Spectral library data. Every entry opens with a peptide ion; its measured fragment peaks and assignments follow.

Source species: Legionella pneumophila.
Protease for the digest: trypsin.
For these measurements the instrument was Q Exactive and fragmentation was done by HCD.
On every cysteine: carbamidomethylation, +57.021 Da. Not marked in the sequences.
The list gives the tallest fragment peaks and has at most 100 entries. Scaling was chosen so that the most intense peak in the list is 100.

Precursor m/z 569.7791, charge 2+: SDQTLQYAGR
101.0715	59	immonium Q
102.0554	3	?
110.0717	9	?
110.6372	2	?
116.0709	3	?
120.0812	2	?
129.0660	2	internal AG
129.1024	30	?
131.0817	2	?
133.0610	2	?
136.0757	3	immonium Y
136.1064	2	?
143.1179	4	?
147.0767	4	?
147.1129	9	?
155.0816	4	?
156.0769	2	?
157.0609	17	?
166.0536	10	?
169.1337	3	?
171.1129	13	?
173.0921	5	?
173.1286	26	?
175.0715	23	a2
175.1192	18	y1
181.8492	2	?
185.0559	3	b2-H2O
185.0923	3	?
187.1440	5	internal TL-CO
195.0768	3	?
197.1288	4	internal TL-H2O
201.1236	17	?
203.0664	33	b2
212.0557	3	?
212.1030	18	internal QT-H2O
212.5706	46	?
212.5771	16	?
213.0869	12	?
215.1143	3	y2-NH3
215.1389	3	internal TL
220.0929	13	?
228.1343	3	?
230.1134	9	internal QT
232.1406	28	y2
235.0750	3	?
237.0905	4	?
240.1342	2	?
242.1500	3	internal LQ
242.1863	4	?
244.0929	5	internal DQ
254.1500	5	?
280.1653	5	?
292.1290	3	internal QY
301.1873	3	?
302.3633	49	?
303.1775	37	y3
308.1604	4	?
313.1146	4	b3-H2O
321.7003	26	?
325.1873	3	internal QTL-H2O
327.1304	3	?
331.1245	19	b3
343.1974	3	internal QTL
343.2341	12	?
385.2303	2	?
389.2507	4	?
396.1511	5	?
397.1356	4	?
414.1622	27	b4-H2O
415.1455	3	b4-NH3
432.1729	23	b4
450.7381	5	?
452.6500	3	?
459.7433	21	y8-H2O++
466.2411	77	y4
478.8412	2	?
510.1834	2	?
517.2608	3	y9-H2O++
527.2466	11	b5-H2O
545.3408	13	?
552.2444	3	?
571.9367	2	?
576.2890	15	?
577.2731	17	y5-NH3
583.6918	2	?
594.2999	100	y5
642.3941	11	?
655.3419	5	?
672.3463	5	?
707.3845	80	y6
739.4052	3	?
753.4239	3	?
790.4214	3	y7-H2O
808.4317	75	y7
857.4191	3	?
866.4200	2	?
881.4853	3	?
897.4672	4	?
919.4629	14	y8-NH3
936.4897	9	y8
Conf.: high, 99%

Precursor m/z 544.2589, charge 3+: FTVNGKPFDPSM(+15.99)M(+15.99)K
101.0714	4	?
103.0547	1	?
110.0718	5	?
120.0811	100	immonium F
120.0831	1	?
129.1025	52	y1-H2O
130.0865	2	y1-NH3
136.0757	1	?
142.1227	3	?
143.0816	1	?
143.1180	2	?
147.1128	3	y1
155.1178	1	?
156.0769	5	?
159.0918	3	?
169.0972	3	?
173.1286	46	?
175.1189	2	?
176.1071	45	?
183.1131	4	?
185.1650	5	?
186.0914	4	?
186.1239	27	?
187.1078	6	?
187.1443	9	?
196.1082	5	?
197.1286	7	?
199.1806	5	?
201.1235	12	?
213.1596	2	?
213.1851	10	?
213.1916	7	?
214.1188	6	?
215.1391	7	?
217.1334	2	?
221.1286	47	a2
223.1074	1	?
227.1753	2	?
229.1549	1	?
231.1129	21	b2-H2O
249.1235	23	b2
255.1451	5	?
265.1297	5	?
266.1136	3	?
271.1400	2	internal VNG
282.1562	8	?
283.1401	29	?
294.1482	2	y2
296.1968	2	?
298.2131	1	?
300.1667	10	internal NGK
302.3602	8	?
302.3709	2	?
313.1374	1	y5++
315.1661	2	internal TVN
316.0960	3	?
330.1815	5	b3-H2O
360.1553	7	internal PFD
364.1973	1	?
377.1859	1	y3-CH4SO
381.2245	6	?
382.2083	6	?
460.7132	1	y8-CH4SO++
488.2502	1	internal KPFD
492.7119	1	y8++
497.2721	6	?
528.2158	3	y4
546.2632	2	?
561.2704	32	y5-CH4SO
585.2706	1	y10++
588.2457	4	?
604.3115	2	?
607.2582	1	y5-H2O
610.7941	1	?
625.2685	32	y5
642.2902	5	y11++
652.4393	2	?
659.2821	4	?
659.3150	9	?
659.8269	2	y12-CH4SO++
670.4492	3	?
676.2971	3	y6-CH4SO
691.8258	3	y12++
708.3375	3	?
710.3518	3	?
740.2954	4	y6
758.3833	7	?
772.3381	4	?
773.3260	4	?
856.4199	8	?
859.4296	3	?
872.3905	5	?
875.4474	3	?
902.4083	2	?
920.4191	33	y8-CH4SO
966.4045	3	y8-H2O
973.4413	3	?
984.4171	30	y8
1067.4862	3	?
1131.4863	1	?
Conf.: high, 99%

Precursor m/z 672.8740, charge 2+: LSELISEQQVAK
100.2759	1	?
101.0715	3	immonium Q
102.0554	15	immonium E
116.0710	3	?
127.0867	11	?
129.1024	7	y1-H2O
130.0863	6	y1-NH3
136.0759	3	?
147.1129	11	y1
155.0815	24	?
155.1181	4	?
157.1336	7	?
159.0766	4	?
166.0534	11	?
171.0767	1	?
173.1286	18	a2
175.1190	1	?
183.1129	24	b2-H2O
183.1492	6	?
185.1286	3	?
197.1287	4	?
199.0714	8	internal SE-H2O
199.1805	8	internal LI-CO
200.1032	4	?
201.1235	28	b2
211.1441	2	?
215.1391	10	internal EL-CO
217.0820	18	internal SE
218.1499	16	y2
223.0747	8	?
225.1236	3	internal EL-H2O
227.1754	7	internal LI
228.1346	3	internal QV
240.0977	4	?
240.1705	5	?
243.1339	14	internal EL
250.1550	1	?
257.1247	5	internal QQ
258.1451	3	?
268.1656	9	?
276.1552	2	?
284.1605	4	?
294.1451	1	?
296.1968	1	internal LIS-H2O
300.1551	1	?
302.1712	1	a3
302.3562	6	?
302.3671	21	?
310.1066	9	?
312.1552	56	b3-H2O
314.2074	3	internal LIS
317.2183	10	y3
330.1659	61	b3
339.1665	1	?
345.1404	3	internal SEQ
356.2177	3	internal ELI
383.2289	4	?
397.2451	3	?
398.2287	4	?
411.2236	3	?
415.2549	12	a4
425.2393	12	b4-H2O
428.2620	3	?
443.2502	31	b4
445.2300	3	?
445.2770	8	y4
473.1998	7	internal SEQQ
486.2925	8	?
511.3130	3	?
520.2440	5	?
528.3395	4	?
538.3236	1	b5-H2O
554.2573	3	?
555.2407	3	?
555.3253	1	?
556.3096	4	y5-NH3
560.8408	6	?
572.2675	10	?
573.3384	9	y5
575.2618	4	?
586.2822	2	?
643.3056	3	?
685.3528	3	y6-NH3
702.3790	17	y6
705.6172	2	?
756.3867	2	?
761.3889	5	?
771.4010	3	y7-H2O
789.4105	100	y7
848.4177	8	?
874.4453	6	?
902.4947	55	y8
935.4512	18	?
1015.5786	17	y9
1046.4813	1	?
1060.4978	1	?
1078.5092	15	?
1144.6230	7	y10
1191.5933	4	?
1231.6527	6	y11
Conf.: high, 99%

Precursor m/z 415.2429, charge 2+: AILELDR
102.0555	1	immonium E
110.0716	2	?
114.0917	1	?
117.0576	4	?
120.0811	3	?
129.1025	2	?
130.0652	4	?
136.0758	4	?
143.0731	6	?
143.1180	3	?
147.1129	1	?
155.1180	1	?
156.0768	1	?
157.1336	94	a2
158.0926	2	y1-NH3
159.0918	5	?
169.1336	2	?
171.1128	1	?
175.1190	25	y1
183.1130	2	?
185.1286	28	b2
187.0629	2	?
188.0705	2	?
189.1235	38	?
197.1286	3	?
199.1806	48	internal IL-CO
200.1395	10	?
205.0972	1	?
215.1391	8	internal LE-CO
227.1754	56	internal IL
228.1344	3	?
235.1076	2	?
243.1340	9	internal LE
253.1909	1	?
273.1193	3	y2-NH3
290.1458	4	y2
295.2380	1	?
298.2129	2	b3
302.2075	4	?
302.3584	2	?
302.3695	2	?
323.1818	2	y5++
340.2594	2	?
356.2178	1	internal ILE
384.7160	1	?
386.2034	3	y3-NH3
397.2441	1	?
403.2299	25	y3
430.2773	1	?
469.1249	1	?
511.1234	2	?
514.2621	5	y4-H2O
532.2728	35	y4
582.1615	1	?
599.1893	2	?
600.3831	5	?
601.3863	13	?
625.2030	1	?
628.3295	2	y5-NH3
645.3571	100	y5
724.4547	2	?
758.4410	2	y6
Conf.: high, 99%